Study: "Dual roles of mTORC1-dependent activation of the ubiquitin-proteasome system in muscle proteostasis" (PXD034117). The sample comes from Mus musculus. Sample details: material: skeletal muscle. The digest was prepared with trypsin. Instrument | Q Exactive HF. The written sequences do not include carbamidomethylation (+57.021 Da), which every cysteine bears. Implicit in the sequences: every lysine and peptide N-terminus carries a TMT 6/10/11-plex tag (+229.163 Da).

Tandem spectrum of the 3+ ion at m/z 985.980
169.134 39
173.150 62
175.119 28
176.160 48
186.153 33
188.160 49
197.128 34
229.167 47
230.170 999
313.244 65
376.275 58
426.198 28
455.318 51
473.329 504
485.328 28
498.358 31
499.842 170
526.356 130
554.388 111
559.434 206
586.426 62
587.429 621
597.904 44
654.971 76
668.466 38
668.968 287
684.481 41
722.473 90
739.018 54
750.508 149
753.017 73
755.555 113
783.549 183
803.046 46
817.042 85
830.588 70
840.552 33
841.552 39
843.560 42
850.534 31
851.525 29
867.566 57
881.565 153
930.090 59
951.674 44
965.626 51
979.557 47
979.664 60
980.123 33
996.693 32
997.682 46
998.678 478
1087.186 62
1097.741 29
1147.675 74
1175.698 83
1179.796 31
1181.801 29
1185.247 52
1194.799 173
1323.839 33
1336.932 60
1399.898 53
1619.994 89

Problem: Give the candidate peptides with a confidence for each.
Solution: KPVPVKPAQEPVPAKPK
How sure: confident

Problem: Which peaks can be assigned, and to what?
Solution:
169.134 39 internal PV-CO
173.150 62 n/a
175.119 28 n/a
176.160 48 n/a
186.153 33 n/a
188.160 49 n/a
197.128 34 internal PV
229.167 47 n/a
230.170 999 intact tag
313.244 65 n/a
376.275 58 y(1)
426.198 28 internal PAQE
455.318 51 y(2)-H2O
473.329 504 y(2)
485.328 28 n/a
498.358 31 n/a
499.842 170 y(5)^2
526.356 130 internal KPA
554.388 111 internal PVK
559.434 206 a(1)
586.426 62 n/a
587.429 621 b(1)
597.904 44 y(7)^2
654.971 76 n/a
668.466 38 n/a
668.968 287 b(6)^2
684.481 41 b(2)
722.473 90 internal PVKPA
739.018 54 n/a
750.508 149 internal PVPVK
753.017 73 b(8)^2
755.555 113 a(3)
783.549 183 b(3)
803.046 46 n/a
817.042 85 b(9)^2
830.588 70 y(3)
840.552 33 n/a
841.552 39 n/a
843.560 42 n/a
850.534 31 internal PVKPAQ
851.525 29 n/a
867.566 57 n/a
881.565 153 b(10)^2
930.090 59 b(11)^2
951.674 44 a(5)
965.626 51 n/a
979.557 47 n/a
979.664 60 b(5)
980.123 33 y(12)-H2O^2
996.693 32 n/a
997.682 46 n/a
998.678 478 y(5)
1087.186 62 y(14)^2
1097.741 29 y(6)
1147.675 74 n/a
1175.698 83 n/a
1179.796 31 n/a
1181.801 29 n/a
1185.247 52 y(16)^2
1194.799 173 y(7)
1323.839 33 y(8)
1336.932 60 b(6)
1399.898 53 n/a
1619.994 89 y(11)